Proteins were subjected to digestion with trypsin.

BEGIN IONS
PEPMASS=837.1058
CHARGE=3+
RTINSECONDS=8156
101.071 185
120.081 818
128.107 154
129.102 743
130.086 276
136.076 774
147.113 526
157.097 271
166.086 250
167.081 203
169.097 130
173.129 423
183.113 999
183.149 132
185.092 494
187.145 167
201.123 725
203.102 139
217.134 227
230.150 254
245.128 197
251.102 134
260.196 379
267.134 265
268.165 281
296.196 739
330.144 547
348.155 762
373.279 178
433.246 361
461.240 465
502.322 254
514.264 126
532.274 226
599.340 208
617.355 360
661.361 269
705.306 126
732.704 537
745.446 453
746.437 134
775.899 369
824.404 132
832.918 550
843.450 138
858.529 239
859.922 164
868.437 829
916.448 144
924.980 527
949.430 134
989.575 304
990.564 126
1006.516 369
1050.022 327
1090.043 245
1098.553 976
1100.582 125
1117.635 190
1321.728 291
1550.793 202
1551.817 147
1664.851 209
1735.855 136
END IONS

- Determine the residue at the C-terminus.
  The residue is lysine (K).

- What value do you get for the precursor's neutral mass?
  Computed: 2508.296 Da. Method: (m/z − 1.00728) × 3.

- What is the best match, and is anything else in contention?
  VTLPSYLANGGDGFQMIKDELLK
Estimated confidence: very high

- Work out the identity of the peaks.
  - 101.071: Q immonium
- 120.081: F immonium
- 129.102: y1-H2O
- 130.086: y1-NH3
- 136.076: Y immonium
- 147.113: y1
- 157.097: internal PS-CO
- 167.081: internal PS-H2O
- 173.129: a2
- 183.113: b2-H2O
- 185.092: internal PS
- 187.145: y3²⁺
- 201.123: b2
- 251.102: internal SY
- 260.196: y2
- 296.196: b3-H2O
- 330.144: internal PSY-H2O
- 348.155: internal PSY
- 373.279: y3
- 461.240: internal LPSY
- 502.322: y4
- 532.274: internal PSYLA
- 599.340: y5-H2O
- 617.355: y5
- 661.361: b6
- 732.704: y20³⁺
- 745.446: y6
- 775.899: y14²⁺
- 824.404: y15-NH3²⁺
- 832.918: y15²⁺
- 858.529: y7
- 859.922: y16-NH3²⁺
- 868.437: y16²⁺
- 924.980: y17²⁺
- 989.575: y8
- 1006.516: y18²⁺
- 1050.022: y19²⁺
- 1090.043: y20-NH3²⁺
- 1098.553: y20²⁺
- 1100.582: y9-NH3
- 1117.635: y9
- 1321.728: y11
- 1550.793: y14
- 1664.851: y15
- 1735.855: y16